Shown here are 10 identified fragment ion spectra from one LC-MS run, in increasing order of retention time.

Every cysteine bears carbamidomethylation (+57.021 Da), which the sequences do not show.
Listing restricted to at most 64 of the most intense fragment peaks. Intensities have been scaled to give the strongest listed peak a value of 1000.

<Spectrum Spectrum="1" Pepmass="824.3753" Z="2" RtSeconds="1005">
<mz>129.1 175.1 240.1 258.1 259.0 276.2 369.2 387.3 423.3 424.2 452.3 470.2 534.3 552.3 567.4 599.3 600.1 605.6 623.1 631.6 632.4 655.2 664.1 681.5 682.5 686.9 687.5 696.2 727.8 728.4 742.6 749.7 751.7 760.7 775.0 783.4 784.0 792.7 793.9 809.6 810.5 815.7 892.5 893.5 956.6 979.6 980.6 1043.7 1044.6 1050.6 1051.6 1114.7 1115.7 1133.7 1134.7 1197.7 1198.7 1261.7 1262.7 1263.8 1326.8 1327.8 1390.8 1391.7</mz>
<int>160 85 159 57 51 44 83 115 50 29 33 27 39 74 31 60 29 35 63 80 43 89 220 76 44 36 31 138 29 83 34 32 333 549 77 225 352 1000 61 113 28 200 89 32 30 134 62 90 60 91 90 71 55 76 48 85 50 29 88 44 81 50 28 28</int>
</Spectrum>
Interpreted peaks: 175.1 -> y1 +R, 276.2 -> y2 +T, 423.3 -> y3 +F, 552.3 -> y4 +E, 681.5 -> y5 +E, 809.6 -> y6 +K, 956.6 -> y7 +M[Oxidation], 1043.7 -> y8 +S, 1114.7 -> y9 +A, 1261.7 -> y10 +M[Oxidation], 631.6 -> y10 2+, 1390.8 -> y11 +E, 696.2 -> y11 2+, 258.1 -> b2 +EK, 387.3 -> b3 +E, 240.1 -> b2-H2O, 369.2 -> b3-H2O, 1197.7 -> a10, 815.7 -> prec-H2O 2+, 682.5 -> y5 M+1, 810.5 -> y6 M+1, 1044.6 -> y8 M+1, 1115.7 -> y9 M+1, 1391.7 -> y11 M+1
Top candidate: EKEM[Oxidation]ASM[Oxidation]KEEFTR (99%)
Precursor mass error: +4.9 ppm; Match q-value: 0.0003; From protein: Myosin-7 (MYH7, P12883)

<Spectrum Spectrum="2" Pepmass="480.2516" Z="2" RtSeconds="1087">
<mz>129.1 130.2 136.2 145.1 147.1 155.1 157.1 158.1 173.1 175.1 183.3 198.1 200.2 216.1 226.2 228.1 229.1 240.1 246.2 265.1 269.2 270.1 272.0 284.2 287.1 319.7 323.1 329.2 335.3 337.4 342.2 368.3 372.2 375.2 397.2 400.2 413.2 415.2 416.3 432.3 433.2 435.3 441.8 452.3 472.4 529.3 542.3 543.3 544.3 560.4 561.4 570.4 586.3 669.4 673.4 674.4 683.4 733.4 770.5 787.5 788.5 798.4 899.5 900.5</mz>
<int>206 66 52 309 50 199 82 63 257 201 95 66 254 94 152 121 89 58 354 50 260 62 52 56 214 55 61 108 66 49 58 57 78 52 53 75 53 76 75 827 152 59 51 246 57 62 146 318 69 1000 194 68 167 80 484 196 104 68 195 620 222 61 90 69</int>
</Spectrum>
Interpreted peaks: 175.1 -> y1 +R, 246.2 -> y2 +A, 375.2 -> y3 +E, 432.3 -> y4 +G, 560.4 -> y5 +Q, 673.4 -> y6 +L, 337.4 -> y6 2+, 787.5 -> y7 +N, 173.1 -> b2 +AT, 287.1 -> b3 +N, 400.2 -> b4 +L, 157.1 -> y1-H2O, 228.1 -> y2-H2O, 415.2 -> y4-NH3, 542.3 -> y5-H2O, 155.1 -> b2-H2O, 269.2 -> b3-H2O, 145.1 -> a2, 372.2 -> a4, 433.2 -> y4 M+1, 561.4 -> y5 M+1, 674.4 -> y6 M+1, 788.5 -> y7 M+1
Top candidate: ATNLQGEAR (99%)
Precursor mass error: +5.7 ppm; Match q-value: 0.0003; From protein: Myosin-binding protein C, cardiac-type (MYBPC3, Q14896)

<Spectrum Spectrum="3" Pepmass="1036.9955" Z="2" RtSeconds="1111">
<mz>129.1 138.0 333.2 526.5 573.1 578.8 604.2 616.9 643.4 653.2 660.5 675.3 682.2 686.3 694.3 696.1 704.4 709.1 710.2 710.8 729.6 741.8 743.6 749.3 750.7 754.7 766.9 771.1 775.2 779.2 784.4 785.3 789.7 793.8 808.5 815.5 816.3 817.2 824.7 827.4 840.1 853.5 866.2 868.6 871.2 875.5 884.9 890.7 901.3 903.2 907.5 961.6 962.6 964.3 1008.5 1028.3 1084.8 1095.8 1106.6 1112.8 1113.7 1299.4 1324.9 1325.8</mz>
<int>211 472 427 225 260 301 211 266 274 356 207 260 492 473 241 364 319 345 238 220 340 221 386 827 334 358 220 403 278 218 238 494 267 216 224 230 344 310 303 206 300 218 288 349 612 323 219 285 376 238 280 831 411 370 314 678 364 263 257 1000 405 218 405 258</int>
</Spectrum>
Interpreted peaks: 333.2 -> y3 +ADK, 749.3 -> y7, 961.6 -> y9 +PD, 526.5 -> b4, 784.4 -> b6 +EE, 1112.8 -> b9 +QAE, 1324.9 -> b11 +PD, 871.2 -> b15 2+, 964.3 -> b17 2+ +AD, 675.3 -> y6-NH3, 1028.3 -> prec-H2O 2+, 962.6 -> y9 M+1, 1113.7 -> b9 M+1, 1325.8 -> b11 M+1
Top candidate: LKQREEQAEPDGTEEADK (90%)
Precursor mass error: +5.1 ppm; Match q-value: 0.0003; From protein: Myosin-7 (MYH7, P12883)

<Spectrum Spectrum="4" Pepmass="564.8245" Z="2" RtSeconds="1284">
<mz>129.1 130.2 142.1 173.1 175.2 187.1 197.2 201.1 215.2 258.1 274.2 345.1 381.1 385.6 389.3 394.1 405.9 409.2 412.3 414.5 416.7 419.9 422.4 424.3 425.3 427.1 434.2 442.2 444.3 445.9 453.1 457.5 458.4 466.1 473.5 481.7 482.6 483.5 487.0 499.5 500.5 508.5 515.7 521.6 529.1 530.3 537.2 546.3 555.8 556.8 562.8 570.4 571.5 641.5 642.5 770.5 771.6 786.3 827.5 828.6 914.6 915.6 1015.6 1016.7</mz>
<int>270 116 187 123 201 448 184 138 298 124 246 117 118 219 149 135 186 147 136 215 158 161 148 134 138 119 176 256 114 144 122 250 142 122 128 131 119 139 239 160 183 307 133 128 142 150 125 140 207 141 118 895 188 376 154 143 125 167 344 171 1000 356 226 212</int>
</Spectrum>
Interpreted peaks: 473.5 -> y4, 570.4 -> y5 +P, 641.5 -> y6 +A, 770.5 -> y7 +E, 827.5 -> y8 +G, 414.5 -> y8 2+, 914.6 -> y9 +S, 1015.6 -> y10 +T, 508.5 -> y10 2+, 215.2 -> b2 +LT, 129.1 -> y1-H2O, 197.2 -> b2-H2O, 187.1 -> a2, 274.2 -> a3, 555.8 -> prec-H2O 2+, 571.5 -> y5 M+1, 642.5 -> y6 M+1, 828.6 -> y8 M+1, 915.6 -> y9 M+1
Top candidate: LTSGEAPGIRK (99%)
Precursor mass error: +4.1 ppm; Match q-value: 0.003; From protein: Titin (TTN, Q8WZ42)

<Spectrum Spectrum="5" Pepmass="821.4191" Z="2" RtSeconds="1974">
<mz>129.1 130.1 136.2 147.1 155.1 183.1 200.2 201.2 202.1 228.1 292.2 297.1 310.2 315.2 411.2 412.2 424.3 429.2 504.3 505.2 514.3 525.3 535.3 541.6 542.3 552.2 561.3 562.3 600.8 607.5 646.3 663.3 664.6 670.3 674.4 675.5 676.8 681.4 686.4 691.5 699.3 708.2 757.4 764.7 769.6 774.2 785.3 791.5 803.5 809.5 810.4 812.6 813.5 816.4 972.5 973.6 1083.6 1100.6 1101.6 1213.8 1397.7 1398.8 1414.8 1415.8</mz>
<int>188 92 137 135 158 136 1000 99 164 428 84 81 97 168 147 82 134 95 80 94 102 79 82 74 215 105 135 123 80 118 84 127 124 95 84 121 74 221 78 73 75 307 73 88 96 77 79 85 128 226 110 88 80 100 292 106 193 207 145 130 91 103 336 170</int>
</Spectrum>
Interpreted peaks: 147.1 -> y1 +K, 310.2 -> y2 +Y, 424.3 -> y3 +N, 552.2 -> y4 +Q, 681.4 -> y5 +E, 809.5 -> y6 +K, 972.5 -> y7 +Y, 1100.6 -> y8 +Q, 607.5 -> y9 2+ +L, 1414.8 -> y11 +SN, 708.2 -> y11 2+, 764.7 -> y12 2+ +I, 228.1 -> b2 +NI, 315.2 -> b3 +S, 429.2 -> b4 +N, 542.3 -> b5 +L, 670.3 -> b6 +Q, 129.1 -> y1-H2O, 292.2 -> y2-H2O, 535.3 -> y4-NH3, 663.3 -> y5-H2O, 1397.7 -> y11-NH3, 297.1 -> b3-H2O, 411.2 -> b4-H2O, 525.3 -> b5-NH3, 816.4 -> b7-NH3, 600.8 -> b10-H2O 2+, 200.2 -> a2, 514.3 -> a5, 812.6 -> prec-H2O 2+, 136.2 -> Imm-Y, 810.4 -> y6 M+1, 973.6 -> y7 M+1, 1101.6 -> y8 M+1, 1415.8 -> y11 M+1
Top candidate: NISNLQYKEQNYK (99%)
Precursor mass error: +4.8 ppm; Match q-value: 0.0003; From protein: Nebulette (NEBL, O76041)

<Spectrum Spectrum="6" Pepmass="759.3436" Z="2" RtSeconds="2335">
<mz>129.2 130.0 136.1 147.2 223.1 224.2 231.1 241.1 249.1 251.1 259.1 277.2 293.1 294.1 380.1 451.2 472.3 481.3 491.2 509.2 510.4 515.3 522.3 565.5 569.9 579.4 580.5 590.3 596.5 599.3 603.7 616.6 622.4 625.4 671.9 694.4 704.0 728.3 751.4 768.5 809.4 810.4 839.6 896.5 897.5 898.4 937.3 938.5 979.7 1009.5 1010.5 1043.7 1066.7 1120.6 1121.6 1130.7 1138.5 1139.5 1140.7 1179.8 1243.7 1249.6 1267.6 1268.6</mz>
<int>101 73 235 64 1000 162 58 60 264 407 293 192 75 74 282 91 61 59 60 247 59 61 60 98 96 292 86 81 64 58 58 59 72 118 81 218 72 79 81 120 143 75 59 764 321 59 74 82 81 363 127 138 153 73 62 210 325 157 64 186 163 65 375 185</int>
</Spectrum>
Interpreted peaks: 147.2 -> y1 +K, 579.4 -> y4 +ERF, 694.4 -> y5 +D, 809.4 -> y6 +D, 896.5 -> y7 +S, 1009.5 -> y8 +I, 1138.5 -> y9 +E, 569.9 -> y9 2+, 1267.6 -> y10 +E, 251.1 -> b2 +SY, 380.1 -> b3 +E, 509.2 -> b4 +E, 622.4 -> b5 +I, 129.2 -> y1-H2O, 277.2 -> y2-NH3, 1120.6 -> y9-H2O, 1249.6 -> y10-H2O, 625.4 -> y10-H2O 2+, 491.2 -> b4-H2O, 223.1 -> a2, 481.3 -> a4, 136.1 -> Imm-Y, 580.5 -> y4 M+1, 810.4 -> y6 M+1, 897.5 -> y7 M+1, 1010.5 -> y8 M+1, 1139.5 -> y9 M+1, 1268.6 -> y10 M+1
Top candidate: SYEEISDDERFK (99%)
Precursor mass error: +2.9 ppm; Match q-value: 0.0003; From protein: Myomesin-2 (MYOM2, P54296)

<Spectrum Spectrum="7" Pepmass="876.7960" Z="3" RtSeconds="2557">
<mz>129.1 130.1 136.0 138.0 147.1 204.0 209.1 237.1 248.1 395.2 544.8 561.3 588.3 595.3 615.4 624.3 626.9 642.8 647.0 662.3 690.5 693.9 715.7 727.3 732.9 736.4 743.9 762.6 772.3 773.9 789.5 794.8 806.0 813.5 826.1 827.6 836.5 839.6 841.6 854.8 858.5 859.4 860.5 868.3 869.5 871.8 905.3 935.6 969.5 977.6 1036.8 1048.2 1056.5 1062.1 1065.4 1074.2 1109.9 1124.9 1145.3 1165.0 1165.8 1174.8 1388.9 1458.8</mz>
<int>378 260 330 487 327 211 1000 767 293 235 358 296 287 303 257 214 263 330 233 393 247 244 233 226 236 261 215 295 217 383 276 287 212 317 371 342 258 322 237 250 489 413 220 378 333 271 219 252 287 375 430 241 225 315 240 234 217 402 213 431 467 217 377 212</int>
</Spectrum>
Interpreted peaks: 147.1 -> y1 +K, 248.1 -> y2 +T, 561.3 -> y5 +TIV, 977.6 -> y9, 237.1 -> b2 +HV, 395.2 -> b4 +SA, 615.4 -> b6 +YG, 969.5 -> b10, 762.6 -> b15 2+, 794.8 -> b23 3+, 129.1 -> y1-H2O, 647.0 -> b13-H2O 2+, 209.1 -> a2, 136.0 -> Imm-Y
Top candidate: HVSAYGPGLSHGM[Oxidation]VNKPATFTIVTK (90%)
Precursor mass error: +5.0 ppm; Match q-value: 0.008; From protein: Filamin-C (FLNC, Q14315)

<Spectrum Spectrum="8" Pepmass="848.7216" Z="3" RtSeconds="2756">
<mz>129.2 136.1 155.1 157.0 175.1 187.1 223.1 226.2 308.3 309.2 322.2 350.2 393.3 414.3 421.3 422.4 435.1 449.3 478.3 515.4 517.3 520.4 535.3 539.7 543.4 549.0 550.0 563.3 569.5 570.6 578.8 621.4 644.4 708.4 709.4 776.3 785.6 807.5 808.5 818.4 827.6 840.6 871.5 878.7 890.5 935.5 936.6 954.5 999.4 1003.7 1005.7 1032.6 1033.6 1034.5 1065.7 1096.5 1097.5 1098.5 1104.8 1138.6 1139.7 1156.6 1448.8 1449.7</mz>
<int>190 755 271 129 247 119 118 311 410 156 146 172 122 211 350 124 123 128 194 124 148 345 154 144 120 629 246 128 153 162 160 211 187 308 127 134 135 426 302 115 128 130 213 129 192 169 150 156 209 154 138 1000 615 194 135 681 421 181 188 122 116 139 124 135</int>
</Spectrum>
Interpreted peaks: 175.1 -> y1 +R, 322.2 -> y2 +M[Oxidation], 478.3 -> y4 +GV, 708.4 -> y6 +TE, 871.5 -> y7 +Y, 999.4 -> y9 +GA, 1096.5 -> y10 +P, 549.0 -> y10 2+, 308.3 -> b3 +VAH, 520.4 -> b5 +IV, 621.4 -> b6 +T, 807.5 -> b8 +GE, 954.5 -> b9 +M[Oxidation], 535.3 -> b10 2+ +D, 1156.6 -> b11 +S, 578.8 -> b11 2+, 1448.8 -> b13 +YE, 1138.6 -> b11-H2O, 393.3 -> a4, 421.3 -> y3 or b4, 136.1 -> Imm-Y, 709.4 -> y6 M+1, 1097.5 -> y10 M+1, 1449.7 -> b13 M+1
Top candidate: VAHIVTGEM[Oxidation]DSYEPGAYTEGVM[Oxidation]R (99%)
Precursor mass error: +4.8 ppm; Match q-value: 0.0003; From protein: Catenin alpha-3 (CTNNA3, Q9UI47)

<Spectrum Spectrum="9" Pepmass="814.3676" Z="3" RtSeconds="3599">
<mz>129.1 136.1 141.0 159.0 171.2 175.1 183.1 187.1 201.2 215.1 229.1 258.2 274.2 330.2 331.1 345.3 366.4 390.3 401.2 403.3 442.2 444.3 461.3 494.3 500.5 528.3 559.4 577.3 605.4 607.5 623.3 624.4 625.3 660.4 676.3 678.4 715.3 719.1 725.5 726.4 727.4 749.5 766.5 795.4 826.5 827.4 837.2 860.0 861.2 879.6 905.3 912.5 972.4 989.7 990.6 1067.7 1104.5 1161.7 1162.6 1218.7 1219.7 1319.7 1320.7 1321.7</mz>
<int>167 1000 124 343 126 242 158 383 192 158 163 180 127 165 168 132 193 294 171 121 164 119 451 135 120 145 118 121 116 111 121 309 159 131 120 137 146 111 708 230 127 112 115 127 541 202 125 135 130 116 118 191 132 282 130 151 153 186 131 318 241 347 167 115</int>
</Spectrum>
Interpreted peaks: 175.1 -> y1 +R, 390.3 -> y3 +SQ, 461.3 -> y4 +A, 624.4 -> y5 +Y, 725.5 -> y6 +T, 826.5 -> y7 +T, 989.7 -> y8 +Y, 1161.7 -> y10 +GD, 1218.7 -> y11 +G, 1319.7 -> y12 +T, 187.1 -> b2 +GE, 258.2 -> b3 +A, 345.3 -> b4 +S, 623.3 -> b6 +DY, 795.4 -> b8 +AT, 444.3 -> y4-NH3, 442.2 -> b5-H2O, 676.3 -> b7-H2O, 660.4 -> y12 2+ or b14-H2O 2+, 1104.5 -> y9 or b11-H2O, 136.1 -> Imm-Y, 625.3 -> y5 M+1, 726.4 -> y6 M+1, 827.4 -> y7 M+1, 990.6 -> y8 M+1, 1162.6 -> y10 M+1, 1219.7 -> y11 M+1, 1320.7 -> y12 M+1
Top candidate: GEASDYATLDVTGGDYTTYASQR (99%)
Precursor mass error: +5.9 ppm; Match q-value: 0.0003; From protein: Titin (TTN, Q8WZ42)

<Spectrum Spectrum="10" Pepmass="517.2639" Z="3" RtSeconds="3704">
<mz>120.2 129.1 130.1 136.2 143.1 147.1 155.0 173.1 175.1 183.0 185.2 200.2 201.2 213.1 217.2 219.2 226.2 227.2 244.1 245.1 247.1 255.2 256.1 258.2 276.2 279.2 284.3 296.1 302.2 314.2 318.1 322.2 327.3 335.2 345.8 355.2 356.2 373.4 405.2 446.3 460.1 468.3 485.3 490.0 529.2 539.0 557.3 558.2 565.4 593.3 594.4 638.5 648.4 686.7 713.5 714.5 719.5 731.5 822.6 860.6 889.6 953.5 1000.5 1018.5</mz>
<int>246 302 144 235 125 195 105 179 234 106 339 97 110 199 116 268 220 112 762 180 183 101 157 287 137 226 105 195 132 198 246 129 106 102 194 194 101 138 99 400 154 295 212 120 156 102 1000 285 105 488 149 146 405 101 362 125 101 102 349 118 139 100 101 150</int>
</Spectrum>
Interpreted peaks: 147.1 -> y1 +K, 244.1 -> y2 +P, 373.4 -> y3 +E, 460.1 -> y4 +S, 557.3 -> y5 +P, 279.2 -> y5 2+, 713.5 -> y7 +GV, 860.6 -> y8 +F, 247.1 -> b2 +M[Oxidation]V, 318.1 -> b3 +A, 446.3 -> b4 +Q, 593.3 -> b5 +F, 129.1 -> y1-H2O, 226.2 -> y2-H2O, 355.2 -> y3-H2O, 638.5 -> y6-H2O, 219.2 -> a2, 558.2 -> y5 M+1, 594.4 -> b5 M+1, 714.5 -> y7 M+1
Top candidate: M[Oxidation]VAQFPFGVPSEPK (99%)
Precursor mass error: +3.4 ppm; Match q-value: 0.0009; From protein: Titin (TTN, Q8WZ42)

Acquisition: The analysed material came from Homo sapiens. Conditions of this sample: material: endomyocardial biopsy, amyloid-rich microdissected area; clinical group: cardiac amyloidosis; extract: S-Trap tryptic digest. Protease used: trypsin. Acquisition details: instrument Orbitrap Fusion, fragmentation HCD. Low-resolution MS/MS; allow 0.5 m/z on fragment masses.